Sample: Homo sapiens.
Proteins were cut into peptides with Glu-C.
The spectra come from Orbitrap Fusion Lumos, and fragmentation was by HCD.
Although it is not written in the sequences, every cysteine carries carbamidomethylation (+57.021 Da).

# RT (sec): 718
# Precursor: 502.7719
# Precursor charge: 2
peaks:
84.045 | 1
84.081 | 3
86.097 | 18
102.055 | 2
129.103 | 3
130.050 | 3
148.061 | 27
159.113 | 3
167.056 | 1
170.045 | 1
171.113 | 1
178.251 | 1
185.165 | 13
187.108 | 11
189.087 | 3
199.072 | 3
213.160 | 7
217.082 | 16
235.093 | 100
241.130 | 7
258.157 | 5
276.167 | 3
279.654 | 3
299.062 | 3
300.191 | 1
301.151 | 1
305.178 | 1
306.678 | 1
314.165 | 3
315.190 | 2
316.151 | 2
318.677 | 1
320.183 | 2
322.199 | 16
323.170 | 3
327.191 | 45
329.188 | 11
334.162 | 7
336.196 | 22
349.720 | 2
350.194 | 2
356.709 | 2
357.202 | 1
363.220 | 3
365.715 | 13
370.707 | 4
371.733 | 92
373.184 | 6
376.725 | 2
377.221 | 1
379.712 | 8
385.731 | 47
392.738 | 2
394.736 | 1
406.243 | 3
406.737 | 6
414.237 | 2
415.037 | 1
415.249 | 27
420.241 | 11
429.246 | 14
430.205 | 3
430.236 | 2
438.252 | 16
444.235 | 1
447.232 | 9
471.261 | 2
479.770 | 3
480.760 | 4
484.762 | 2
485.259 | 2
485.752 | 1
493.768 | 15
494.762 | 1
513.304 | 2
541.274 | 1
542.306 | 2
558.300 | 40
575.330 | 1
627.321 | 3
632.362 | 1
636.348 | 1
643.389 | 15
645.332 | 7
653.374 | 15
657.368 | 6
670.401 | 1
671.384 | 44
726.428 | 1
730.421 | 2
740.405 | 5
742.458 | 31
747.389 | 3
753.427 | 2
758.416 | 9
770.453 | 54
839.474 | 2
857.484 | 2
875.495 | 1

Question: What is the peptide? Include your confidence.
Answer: TRDGKLVSE (confidence 0.99)

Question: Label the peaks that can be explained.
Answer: 84.045: imm. E-H2O, 84.081: imm. K-NH3, 86.097: imm. L/I, 102.055: imm. E, 130.050: y1-H2O, 148.061: y1, 159.113: internal VS-CO, 185.165: internal LV-CO, 187.108: internal VS, 213.160: internal LV, 217.082: y2-H2O, 235.093: y2, 241.130: b2-NH3, 258.157: b2, 279.654: b5^2, 300.191: internal LVS, 301.151: internal DGK, 316.151: y3-H2O, 327.191: b6-H2O^2, 334.162: y3, 336.196: b6^2, 373.184: b3, 376.725: b7-H2O^2, 377.221: b7-NH3^2, 385.731: b7^2, 414.237: internal DGKL, 420.241: b8-H2O^2, 429.246: b8^2, 430.205: b4, 493.768: precursor-H2O^2, 541.274: b5-NH3, 558.300: b5, 632.362: y6, 643.389: a6, 653.374: b6-H2O, 671.384: b6, 742.458: a7, 747.389: y7, 753.427: b7-NH3, 770.453: b7, 839.474: b8-H2O, 857.484: b8

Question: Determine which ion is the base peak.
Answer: The m/z 235.093 peak is y2, meaning the last 2 residues (SE), charge 1+.